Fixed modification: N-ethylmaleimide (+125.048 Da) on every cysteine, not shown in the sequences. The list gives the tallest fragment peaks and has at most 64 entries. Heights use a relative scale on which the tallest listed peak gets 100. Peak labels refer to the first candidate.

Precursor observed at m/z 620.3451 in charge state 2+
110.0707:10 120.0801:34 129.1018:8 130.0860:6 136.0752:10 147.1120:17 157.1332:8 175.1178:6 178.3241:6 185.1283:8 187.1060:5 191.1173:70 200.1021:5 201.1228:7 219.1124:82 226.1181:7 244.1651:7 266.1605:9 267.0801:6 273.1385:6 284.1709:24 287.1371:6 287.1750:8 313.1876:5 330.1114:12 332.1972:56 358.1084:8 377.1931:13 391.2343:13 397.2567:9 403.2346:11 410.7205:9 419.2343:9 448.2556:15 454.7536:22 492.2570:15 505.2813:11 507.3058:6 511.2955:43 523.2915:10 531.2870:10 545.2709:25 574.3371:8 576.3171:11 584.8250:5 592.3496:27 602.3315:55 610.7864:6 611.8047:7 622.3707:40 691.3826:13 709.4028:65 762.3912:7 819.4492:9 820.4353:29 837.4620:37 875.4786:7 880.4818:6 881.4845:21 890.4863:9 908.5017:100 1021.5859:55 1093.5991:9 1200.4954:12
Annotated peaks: y8 (908.5017) | b2 (219.1124) | a2 (191.1173) | y6 (709.4028) | b3 (332.1972) | y9 (1021.5859) | y9++ (511.2955) | y5 (622.3707) | y7 (837.4620) | F immonium (120.0801) | y7-NH3 (820.4353) | y2 (284.1709) | y8++ (454.7536) | y1 (147.1120) | y6-H2O (691.3826) | y10-NH3++ (576.3171) | b4 (403.2346) | H immonium (110.0707) | b5 (531.2870) | y7-H2O (819.4492) | y7++ (419.2343) | b10 (1093.5991) | y2-H2O (266.1605) | y3 (397.2567) | y7-NH3++ (410.7205) | y8-H2O (890.4863) | y1-H2O (129.1018) | int LA (185.1283) | int LA-CO (157.1332) | int PQ (226.1181) | int AQS (287.1371) | y1-NH3 (130.0860) | y4-H2O (507.3058) | y10++ (584.8250) | int AQ (200.1021) | int LAQ (313.1876)
Proposed sequence: AFLAQSPQLHK [secure, 99%]
Formula: C57H90N16O15; Monoisotopic mass: 1238.6772 Da; Observed mass: 1238.676 Da

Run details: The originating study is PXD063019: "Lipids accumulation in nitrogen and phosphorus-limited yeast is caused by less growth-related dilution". Organisms in this study: Yarrowia lipolytica and Rhodotorula toruloides. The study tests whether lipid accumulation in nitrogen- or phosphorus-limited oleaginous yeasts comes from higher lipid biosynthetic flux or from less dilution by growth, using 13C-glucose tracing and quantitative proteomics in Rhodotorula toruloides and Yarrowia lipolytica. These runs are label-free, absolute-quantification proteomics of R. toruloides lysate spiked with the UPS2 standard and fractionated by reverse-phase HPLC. Sample conditions: strain: IFO0880; material: cells; method: label-free data-dependent acquisition, Orbitrap Fusion Lumos. Cleavage enzyme: trypsin. Fragmentation was carried out by HCD.